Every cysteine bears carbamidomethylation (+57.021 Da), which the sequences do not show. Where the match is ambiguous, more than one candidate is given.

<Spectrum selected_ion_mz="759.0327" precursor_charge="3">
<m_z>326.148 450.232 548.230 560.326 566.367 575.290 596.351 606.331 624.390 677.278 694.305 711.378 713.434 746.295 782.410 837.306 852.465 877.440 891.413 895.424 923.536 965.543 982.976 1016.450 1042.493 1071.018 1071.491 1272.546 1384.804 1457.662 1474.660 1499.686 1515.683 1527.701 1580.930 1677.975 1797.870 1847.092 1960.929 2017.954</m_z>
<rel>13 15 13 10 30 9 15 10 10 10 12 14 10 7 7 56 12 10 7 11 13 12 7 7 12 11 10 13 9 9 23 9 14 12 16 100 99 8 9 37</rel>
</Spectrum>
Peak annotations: 596.351 y6; 711.378 y7; 782.410 y8; 1071.491 y10; 1797.870 y17; 1960.929 y18; 2017.954 y19; 575.290 b6
First choice: TGVGYPQLSAVMECADAAHGLK, probability 90%
Calculated monoisotopic mass: 2274.0773 Da; Precursor error: -0.4 ppm; Share of listed intensity explained: 28%; Bonds covered: 8 of 21; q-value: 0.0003; Source protein: GMP reductase 2 (GMPR2, Q9P2T1); Observed mass: 2274.076 Da; Order taken from the database: T1-V3, Q7-M12, E13-C14, A17-K22

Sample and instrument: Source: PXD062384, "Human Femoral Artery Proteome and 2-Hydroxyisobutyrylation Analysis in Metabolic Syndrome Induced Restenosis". Sampled organism(s): Homo sapiens. Digestion of the proteins employed trypsin. Source instrument: timsTOF Pro. These are deconvoluted peaks, so an ion of higher charge, the precursor included, can appear at its 1+ m/z.